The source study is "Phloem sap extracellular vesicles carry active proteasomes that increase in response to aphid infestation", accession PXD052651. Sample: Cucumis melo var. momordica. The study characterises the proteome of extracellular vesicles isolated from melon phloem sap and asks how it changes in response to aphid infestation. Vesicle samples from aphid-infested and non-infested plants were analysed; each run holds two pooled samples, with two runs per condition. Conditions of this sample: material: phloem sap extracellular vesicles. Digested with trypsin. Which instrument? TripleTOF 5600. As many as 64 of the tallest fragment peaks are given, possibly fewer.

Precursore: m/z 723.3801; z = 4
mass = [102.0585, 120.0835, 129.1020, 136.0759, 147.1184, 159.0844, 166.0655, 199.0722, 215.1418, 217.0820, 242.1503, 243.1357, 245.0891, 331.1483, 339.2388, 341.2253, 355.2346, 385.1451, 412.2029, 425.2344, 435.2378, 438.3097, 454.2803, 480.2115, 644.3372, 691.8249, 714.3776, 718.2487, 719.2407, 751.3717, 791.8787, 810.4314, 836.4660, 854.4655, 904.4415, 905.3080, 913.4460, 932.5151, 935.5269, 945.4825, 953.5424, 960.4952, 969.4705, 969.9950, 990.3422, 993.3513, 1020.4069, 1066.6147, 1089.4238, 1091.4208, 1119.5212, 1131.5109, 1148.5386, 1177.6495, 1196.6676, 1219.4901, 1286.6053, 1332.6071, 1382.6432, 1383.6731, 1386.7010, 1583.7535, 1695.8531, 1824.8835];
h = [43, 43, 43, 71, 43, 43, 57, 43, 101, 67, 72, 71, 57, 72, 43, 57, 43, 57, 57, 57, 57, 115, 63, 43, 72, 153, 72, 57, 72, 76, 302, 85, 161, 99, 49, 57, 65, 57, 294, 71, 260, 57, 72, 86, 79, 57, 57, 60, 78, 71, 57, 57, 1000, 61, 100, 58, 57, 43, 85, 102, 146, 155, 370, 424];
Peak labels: y7 = 751.3717, y11 = 1148.5386, y13 = 1382.6432, y13++ = 691.8249, y15++ = 791.8787, y16 = 1695.8531, y17 = 1824.8835, y18++ = 969.4705, b6 = 644.3372, b8 = 854.4655, b9 = 953.5424, b10 = 1066.6147, y1-H2O = 129.1020, y11-NH3 = 1131.5109, y17-NH3++ = 904.4415, y18-H2O++ = 960.4952, b8-H2O = 836.4660, b9-H2O = 935.5269, b11-H2O = 1177.6495, a2 = 217.0820, internal-IE = 243.1357, internal-LKP = 339.2388, internal-SLPH = 435.2378, internal-KPLV = 438.3097, imm F = 120.0835
Proposed sequence: EDGTLKPLVIELSLPHPQGDQFGANSK
P(correct): 90%
Modified residues: none | Formula: C128H204N34O42 | Theoretical neutral mass: 2889.4872 Da | Explained intensity: 61% | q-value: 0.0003 | Measured neutral mass: 2889.491 Da